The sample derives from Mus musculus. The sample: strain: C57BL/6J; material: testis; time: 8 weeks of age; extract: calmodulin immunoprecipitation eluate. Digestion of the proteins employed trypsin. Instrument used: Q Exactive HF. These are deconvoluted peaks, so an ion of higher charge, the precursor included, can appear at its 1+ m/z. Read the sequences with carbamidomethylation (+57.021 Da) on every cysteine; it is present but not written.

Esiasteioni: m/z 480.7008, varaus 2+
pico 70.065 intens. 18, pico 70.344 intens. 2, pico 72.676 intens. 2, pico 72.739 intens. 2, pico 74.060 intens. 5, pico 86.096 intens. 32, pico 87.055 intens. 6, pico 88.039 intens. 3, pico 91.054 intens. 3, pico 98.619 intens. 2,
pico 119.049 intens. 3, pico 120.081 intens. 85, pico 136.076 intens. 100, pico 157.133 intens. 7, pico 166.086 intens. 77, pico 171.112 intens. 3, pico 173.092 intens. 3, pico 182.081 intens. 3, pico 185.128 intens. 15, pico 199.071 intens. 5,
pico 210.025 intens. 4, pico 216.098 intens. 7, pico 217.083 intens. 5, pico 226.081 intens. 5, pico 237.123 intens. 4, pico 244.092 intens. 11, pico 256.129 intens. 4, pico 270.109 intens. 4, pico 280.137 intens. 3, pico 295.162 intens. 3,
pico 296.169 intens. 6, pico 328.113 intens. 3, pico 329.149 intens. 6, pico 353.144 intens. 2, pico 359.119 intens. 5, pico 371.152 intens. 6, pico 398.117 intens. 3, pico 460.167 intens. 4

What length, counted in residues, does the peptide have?
Residue count: 8.

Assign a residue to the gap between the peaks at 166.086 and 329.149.
Gap of 163.063 observed, consistent with residue mass 163.063 for tyrosine (Y).

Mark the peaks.
  166.09 y1
  329.15 y2
  244.09 b2
  359.12 b3
  460.17 b4
  226.08 b2-18
  87.06 a1
  216.10 a2
  173.09 TA internal
  199.07 DT-18 internal
  217.08 DT internal
  74.06 immonium T
  88.04 immonium D
  120.08 immonium F
  136.08 immonium Y

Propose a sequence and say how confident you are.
{"NEDTATYF": "95%"}

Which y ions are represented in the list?
y1 and y2.

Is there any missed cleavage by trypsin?
No site was missed.

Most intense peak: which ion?
The signal at m/z 136.076 corresponds to immonium Y, namely the immonium ion of tyrosine.